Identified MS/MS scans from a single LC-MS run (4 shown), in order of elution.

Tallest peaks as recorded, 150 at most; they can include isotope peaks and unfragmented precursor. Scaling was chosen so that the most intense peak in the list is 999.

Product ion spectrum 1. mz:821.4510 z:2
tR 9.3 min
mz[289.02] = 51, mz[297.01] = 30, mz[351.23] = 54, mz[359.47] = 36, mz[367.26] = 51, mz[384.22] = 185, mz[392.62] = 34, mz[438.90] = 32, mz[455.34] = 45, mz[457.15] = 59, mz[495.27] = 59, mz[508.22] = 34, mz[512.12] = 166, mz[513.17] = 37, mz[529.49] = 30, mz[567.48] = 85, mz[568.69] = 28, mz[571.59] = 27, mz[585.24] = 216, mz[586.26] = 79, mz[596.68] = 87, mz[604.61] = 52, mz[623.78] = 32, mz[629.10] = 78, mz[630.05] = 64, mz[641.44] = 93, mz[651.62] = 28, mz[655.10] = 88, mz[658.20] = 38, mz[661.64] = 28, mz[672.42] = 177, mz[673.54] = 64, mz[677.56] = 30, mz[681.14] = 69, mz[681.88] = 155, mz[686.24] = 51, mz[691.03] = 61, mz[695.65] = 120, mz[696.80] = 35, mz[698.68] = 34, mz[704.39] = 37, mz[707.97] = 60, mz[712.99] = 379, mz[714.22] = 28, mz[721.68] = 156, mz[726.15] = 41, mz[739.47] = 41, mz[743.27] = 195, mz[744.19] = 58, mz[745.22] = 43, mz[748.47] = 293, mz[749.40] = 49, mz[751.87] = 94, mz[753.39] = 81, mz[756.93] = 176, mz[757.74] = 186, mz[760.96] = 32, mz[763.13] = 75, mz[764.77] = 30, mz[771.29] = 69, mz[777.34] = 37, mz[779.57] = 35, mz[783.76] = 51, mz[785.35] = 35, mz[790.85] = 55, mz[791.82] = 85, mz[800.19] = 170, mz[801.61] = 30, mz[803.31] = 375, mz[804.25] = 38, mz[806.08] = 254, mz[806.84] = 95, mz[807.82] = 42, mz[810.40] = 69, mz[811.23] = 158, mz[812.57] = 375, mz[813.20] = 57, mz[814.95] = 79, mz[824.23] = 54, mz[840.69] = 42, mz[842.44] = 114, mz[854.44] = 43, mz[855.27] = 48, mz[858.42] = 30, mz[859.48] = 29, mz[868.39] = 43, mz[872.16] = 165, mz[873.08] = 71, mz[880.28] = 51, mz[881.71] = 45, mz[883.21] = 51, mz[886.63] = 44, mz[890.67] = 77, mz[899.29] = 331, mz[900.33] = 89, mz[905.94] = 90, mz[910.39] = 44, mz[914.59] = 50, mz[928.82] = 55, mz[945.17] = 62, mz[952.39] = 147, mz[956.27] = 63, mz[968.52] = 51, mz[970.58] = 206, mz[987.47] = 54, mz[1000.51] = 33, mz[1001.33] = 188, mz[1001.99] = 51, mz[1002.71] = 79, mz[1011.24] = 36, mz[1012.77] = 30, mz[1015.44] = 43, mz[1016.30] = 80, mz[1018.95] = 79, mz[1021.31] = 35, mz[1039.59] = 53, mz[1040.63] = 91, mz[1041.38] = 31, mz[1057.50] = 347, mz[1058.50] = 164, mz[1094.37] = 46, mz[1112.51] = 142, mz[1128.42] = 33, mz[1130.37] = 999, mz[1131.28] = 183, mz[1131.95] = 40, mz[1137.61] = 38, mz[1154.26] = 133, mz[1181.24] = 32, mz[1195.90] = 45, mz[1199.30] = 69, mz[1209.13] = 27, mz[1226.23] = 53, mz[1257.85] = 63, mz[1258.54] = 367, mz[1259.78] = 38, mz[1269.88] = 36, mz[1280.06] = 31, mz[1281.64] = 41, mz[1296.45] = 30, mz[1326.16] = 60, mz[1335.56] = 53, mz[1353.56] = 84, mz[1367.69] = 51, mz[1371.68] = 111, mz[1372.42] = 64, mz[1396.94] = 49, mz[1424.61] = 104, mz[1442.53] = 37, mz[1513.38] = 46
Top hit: KAALKEEEASPQAAAK
Probability correct: 0.99
Modified residues: none; Elemental formula: C70H120N20O25; Backbone bonds with an ion: 12 of 15; Protein match: Superfamily II DNA/RNA helicase (C8U37_11046, A0A2T5IJX8); Residues: 397-412; Observed mass: 1640.887 Da
Peaks accounted for: 289.02 y3; 367.26 b4-NH3; 384.22 b4; 495.27 b5-NH3; 512.12 b5; 513.17 b5 iso1; 585.24 y6; 586.26 y6 iso1; 641.44 b6; 672.42 y7; 673.54 y7 iso1; 712.99 b14++ or y14-H2O++; 721.68 y14++; 743.27 y8; 744.19 y8 iso1; 748.47 b15++ or y15-H2O++; 753.39 b7-NH3; 812.57 precursor-H2O++; 872.16 y9; 873.08 y9 iso1; 899.29 b8; 900.33 b8 iso1; 952.39 b9-H2O; 970.58 b9; 1001.33 y10; 1057.50 b10; 1058.50 b10 iso1; 1112.51 y11-H2O; 1130.37 y11; 1131.28 y11 iso1; 1154.26 b11; 1258.54 y12; 1335.56 b13-H2O; 1353.56 b13; 1371.68 y13; 1424.61 b14

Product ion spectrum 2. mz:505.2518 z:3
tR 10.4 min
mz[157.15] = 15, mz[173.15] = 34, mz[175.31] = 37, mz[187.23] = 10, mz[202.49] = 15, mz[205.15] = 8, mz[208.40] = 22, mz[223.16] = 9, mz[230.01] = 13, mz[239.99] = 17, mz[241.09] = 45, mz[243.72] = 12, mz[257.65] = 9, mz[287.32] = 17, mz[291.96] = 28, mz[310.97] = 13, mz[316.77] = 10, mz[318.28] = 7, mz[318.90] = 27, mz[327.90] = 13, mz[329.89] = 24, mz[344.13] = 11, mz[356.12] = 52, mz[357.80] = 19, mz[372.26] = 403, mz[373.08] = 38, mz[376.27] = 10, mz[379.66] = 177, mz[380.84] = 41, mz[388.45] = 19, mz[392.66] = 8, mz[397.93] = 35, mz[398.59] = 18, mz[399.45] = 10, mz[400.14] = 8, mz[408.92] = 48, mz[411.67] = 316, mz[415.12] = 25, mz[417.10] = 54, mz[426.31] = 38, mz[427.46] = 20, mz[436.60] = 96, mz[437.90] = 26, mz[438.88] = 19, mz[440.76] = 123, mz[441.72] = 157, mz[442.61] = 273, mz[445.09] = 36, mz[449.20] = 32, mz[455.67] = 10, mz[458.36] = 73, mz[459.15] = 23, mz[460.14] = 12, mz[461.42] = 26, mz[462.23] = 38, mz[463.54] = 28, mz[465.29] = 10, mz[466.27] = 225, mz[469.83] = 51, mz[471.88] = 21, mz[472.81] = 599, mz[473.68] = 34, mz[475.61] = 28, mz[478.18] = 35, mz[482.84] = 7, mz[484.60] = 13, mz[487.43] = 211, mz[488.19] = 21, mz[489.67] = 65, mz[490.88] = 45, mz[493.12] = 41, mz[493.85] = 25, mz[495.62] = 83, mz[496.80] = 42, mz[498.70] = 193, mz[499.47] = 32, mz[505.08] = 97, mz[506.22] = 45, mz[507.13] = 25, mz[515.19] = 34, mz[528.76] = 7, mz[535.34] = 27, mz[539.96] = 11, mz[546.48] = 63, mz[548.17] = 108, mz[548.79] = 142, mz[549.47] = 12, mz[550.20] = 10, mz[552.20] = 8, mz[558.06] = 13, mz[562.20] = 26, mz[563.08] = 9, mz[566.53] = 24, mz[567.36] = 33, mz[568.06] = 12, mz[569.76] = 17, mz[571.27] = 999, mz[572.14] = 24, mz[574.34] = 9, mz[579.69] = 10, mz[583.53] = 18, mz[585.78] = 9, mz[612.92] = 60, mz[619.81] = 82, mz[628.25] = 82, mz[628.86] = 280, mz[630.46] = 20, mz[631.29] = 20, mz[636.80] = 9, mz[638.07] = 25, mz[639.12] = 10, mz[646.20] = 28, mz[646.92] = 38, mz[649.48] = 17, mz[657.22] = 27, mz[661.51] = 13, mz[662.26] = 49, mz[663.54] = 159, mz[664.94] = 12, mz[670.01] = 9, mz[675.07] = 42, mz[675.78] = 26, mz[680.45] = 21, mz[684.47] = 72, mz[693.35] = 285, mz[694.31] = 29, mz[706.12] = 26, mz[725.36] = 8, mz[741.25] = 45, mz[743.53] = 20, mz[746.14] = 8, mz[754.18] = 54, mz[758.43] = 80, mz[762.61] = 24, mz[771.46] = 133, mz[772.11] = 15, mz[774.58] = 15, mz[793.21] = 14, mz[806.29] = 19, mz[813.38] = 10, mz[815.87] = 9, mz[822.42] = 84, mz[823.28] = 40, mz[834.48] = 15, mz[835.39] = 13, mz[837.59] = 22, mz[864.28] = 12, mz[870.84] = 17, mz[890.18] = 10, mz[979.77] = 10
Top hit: KEDPEGDLGRQNR
Probability correct: 0.99
Modified residues: none; Elemental formula: C60H100N22O24; Backbone bonds with an ion: 5 of 12; Protein match: LytR family transcriptional attenuator (C8U37_102142, A0A2T5IQE7); Residues: 214-226; Observed mass: 1512.734 Da
Peaks accounted for: 372.26 y6++; 442.61 b8++; 571.27 y10++; 619.81 y11-H2O++; 628.86 y11++; 693.35 y12++; 743.53 y6; 771.46 b7

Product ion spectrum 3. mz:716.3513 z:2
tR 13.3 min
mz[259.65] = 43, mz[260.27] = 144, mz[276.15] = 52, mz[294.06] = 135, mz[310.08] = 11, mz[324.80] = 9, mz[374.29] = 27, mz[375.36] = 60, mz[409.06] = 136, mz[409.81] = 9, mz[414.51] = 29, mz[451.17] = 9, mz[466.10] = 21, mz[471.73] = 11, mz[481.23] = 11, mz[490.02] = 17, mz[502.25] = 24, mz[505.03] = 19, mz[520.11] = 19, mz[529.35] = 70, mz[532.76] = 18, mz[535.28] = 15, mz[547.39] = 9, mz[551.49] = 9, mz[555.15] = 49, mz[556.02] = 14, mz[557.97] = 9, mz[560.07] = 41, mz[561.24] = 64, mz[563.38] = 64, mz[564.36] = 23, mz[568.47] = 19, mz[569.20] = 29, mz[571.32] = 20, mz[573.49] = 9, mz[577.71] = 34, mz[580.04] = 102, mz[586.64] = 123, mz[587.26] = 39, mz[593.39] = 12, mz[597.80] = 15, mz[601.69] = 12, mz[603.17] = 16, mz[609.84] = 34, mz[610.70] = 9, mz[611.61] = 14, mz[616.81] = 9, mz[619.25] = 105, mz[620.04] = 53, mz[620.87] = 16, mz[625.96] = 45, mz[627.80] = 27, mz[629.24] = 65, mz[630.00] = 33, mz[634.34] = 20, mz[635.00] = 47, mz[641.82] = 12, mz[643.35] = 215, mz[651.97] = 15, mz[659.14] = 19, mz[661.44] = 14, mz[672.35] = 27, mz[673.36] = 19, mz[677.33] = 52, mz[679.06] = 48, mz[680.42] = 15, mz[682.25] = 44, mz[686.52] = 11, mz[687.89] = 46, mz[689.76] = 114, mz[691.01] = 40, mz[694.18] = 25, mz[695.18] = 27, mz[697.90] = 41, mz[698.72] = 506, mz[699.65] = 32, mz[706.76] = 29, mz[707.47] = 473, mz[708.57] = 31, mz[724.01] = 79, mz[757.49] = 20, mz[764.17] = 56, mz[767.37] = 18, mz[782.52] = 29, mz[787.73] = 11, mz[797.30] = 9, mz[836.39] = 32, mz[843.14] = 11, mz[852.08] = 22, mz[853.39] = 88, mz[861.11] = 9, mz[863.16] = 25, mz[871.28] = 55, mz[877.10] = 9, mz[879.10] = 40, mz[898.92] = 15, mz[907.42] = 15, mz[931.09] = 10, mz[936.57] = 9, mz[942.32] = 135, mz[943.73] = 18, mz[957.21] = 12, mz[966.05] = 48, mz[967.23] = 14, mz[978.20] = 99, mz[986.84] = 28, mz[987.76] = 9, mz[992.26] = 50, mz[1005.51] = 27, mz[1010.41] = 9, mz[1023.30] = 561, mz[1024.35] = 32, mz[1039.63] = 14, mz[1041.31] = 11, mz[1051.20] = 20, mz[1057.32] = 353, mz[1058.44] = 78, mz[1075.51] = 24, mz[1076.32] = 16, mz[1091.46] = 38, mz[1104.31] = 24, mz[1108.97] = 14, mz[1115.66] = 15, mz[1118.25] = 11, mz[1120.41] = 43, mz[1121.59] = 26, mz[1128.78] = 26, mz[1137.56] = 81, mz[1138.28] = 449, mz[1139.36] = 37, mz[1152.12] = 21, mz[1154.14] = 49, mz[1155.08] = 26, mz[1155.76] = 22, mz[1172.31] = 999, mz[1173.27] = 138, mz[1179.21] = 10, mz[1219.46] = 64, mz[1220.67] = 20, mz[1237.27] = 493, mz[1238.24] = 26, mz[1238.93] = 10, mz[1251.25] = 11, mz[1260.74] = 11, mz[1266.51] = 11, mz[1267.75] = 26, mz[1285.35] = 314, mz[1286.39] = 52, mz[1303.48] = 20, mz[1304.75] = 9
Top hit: GHVDGNKYADDIK
Probability correct: 0.99
Modified residues: none; Elemental formula: C61H94N18O22; Backbone bonds with an ion: 10 of 12; Protein match: Pyruvate dehydrogenase E1 component subunit alpha (C8U37_101217, A0A2T5IRE5); Residues: 125-137; Observed mass: 1430.688 Da
Peaks accounted for: 260.27 y2; 294.06 b3; 409.06 b4; 466.10 b5; 561.24 y5; 580.04 b6; 586.64 b11++; 619.25 y11++; 643.35 b12++; 707.47 precursor-H2O++; 853.39 b8-H2O; 871.28 b8; 942.32 b9; 1023.30 y9; 1024.35 y9 iso1; 1057.32 b10; 1058.44 b10 iso1; 1120.41 y10-H2O; 1121.59 y10-H2O iso1; 1138.28 y10; 1139.36 y10 iso1; 1172.31 b11; 1173.27 b11 iso1; 1219.46 y11-H2O; 1237.27 y11; 1238.24 y11 iso1; 1285.35 b12; 1286.39 b12 iso1

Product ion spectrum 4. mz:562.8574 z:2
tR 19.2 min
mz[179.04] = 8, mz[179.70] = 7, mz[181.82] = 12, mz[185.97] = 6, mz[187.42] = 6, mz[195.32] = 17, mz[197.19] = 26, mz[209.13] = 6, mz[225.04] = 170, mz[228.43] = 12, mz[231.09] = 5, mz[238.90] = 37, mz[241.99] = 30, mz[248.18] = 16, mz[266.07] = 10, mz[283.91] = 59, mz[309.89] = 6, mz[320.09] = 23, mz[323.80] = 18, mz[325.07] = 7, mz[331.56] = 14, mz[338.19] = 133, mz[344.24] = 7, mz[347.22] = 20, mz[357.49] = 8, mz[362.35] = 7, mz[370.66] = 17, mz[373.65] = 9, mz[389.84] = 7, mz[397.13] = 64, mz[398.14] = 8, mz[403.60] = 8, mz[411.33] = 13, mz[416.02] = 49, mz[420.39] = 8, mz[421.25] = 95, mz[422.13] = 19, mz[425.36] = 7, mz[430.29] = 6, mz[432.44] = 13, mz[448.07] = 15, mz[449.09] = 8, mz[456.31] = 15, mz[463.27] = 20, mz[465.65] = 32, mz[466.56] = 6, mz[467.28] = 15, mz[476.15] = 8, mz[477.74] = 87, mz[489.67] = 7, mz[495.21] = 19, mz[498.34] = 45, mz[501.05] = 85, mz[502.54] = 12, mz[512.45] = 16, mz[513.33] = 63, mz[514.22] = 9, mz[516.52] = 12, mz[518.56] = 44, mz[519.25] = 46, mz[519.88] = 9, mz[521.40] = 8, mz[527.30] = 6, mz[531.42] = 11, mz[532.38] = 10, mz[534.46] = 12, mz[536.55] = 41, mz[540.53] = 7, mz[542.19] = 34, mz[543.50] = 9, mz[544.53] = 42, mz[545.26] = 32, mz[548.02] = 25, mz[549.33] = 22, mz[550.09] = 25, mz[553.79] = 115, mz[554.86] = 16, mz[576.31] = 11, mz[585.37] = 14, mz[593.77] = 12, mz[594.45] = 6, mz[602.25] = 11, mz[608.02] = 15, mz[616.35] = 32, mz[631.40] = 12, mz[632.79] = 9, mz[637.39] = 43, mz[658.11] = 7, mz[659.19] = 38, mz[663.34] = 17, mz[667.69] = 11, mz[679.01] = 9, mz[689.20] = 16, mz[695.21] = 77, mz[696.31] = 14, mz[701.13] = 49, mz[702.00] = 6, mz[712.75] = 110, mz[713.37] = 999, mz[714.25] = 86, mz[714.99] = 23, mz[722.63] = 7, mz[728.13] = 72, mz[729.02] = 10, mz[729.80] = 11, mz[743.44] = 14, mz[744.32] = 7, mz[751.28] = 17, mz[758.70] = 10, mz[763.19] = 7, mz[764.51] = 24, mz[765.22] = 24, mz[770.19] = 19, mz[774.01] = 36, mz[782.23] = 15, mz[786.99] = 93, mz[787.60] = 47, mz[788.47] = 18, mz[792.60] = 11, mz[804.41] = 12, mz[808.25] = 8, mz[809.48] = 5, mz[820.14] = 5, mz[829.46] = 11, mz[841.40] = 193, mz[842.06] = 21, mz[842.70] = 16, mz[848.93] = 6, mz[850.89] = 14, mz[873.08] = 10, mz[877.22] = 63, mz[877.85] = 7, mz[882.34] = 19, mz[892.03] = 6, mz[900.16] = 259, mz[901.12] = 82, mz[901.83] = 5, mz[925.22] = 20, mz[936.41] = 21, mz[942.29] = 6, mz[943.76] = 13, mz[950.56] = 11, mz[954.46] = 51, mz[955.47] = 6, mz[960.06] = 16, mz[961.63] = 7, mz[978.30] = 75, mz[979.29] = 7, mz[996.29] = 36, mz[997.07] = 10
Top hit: VAIKPPASITK
Probability correct: 0.99
Modified residues: none; Elemental formula: C52H93N13O14; Backbone bonds with an ion: 7 of 10; Protein match: Chorismate synthase (aroC, A0A2T5IN05); Residues: 301-311; Observed mass: 1123.700 Da
Peaks accounted for: 421.25 y8++; 477.74 y9++; 501.05 y5-H2O; 513.33 y10++; 519.25 y5; 553.79 precursor-H2O++; 616.35 y6; 659.19 b7-H2O; 695.21 y7-H2O; 696.31 y7-H2O iso1; 713.37 y7; 714.25 y7 iso1; 764.51 b8; 841.40 y8; 936.41 y9-H2O; 954.46 y9; 955.47 y9 iso1

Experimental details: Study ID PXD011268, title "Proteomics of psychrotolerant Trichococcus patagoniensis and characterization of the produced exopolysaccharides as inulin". The material is from Trichococcus patagoniensis. The study examines cold adaptation in the psychrotolerant bacterium Trichococcus patagoniensis, which grows best at 30 °C but can grow below 0 °C and produces exopolysaccharide in the cold. Proteomes of cells grown at 0 °C and 30 °C were compared in quadruplicate cultures. Each sample was split into 4 gel slices, and the exopolysaccharide was characterised. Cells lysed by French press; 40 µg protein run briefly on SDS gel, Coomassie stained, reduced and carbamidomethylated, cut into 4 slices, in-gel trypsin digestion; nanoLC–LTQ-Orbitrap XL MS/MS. Conditions of this sample: strain: DSM 18806T; material: cells; treatment: growth at 0 °C; extract: French press lysate, in-gel tryptic digest; fraction: gel slice c. The peptides result from digestion with trypsin. For these spectra the fragmentation method was CID. Fragment m/z values are accurate only to about 0.5.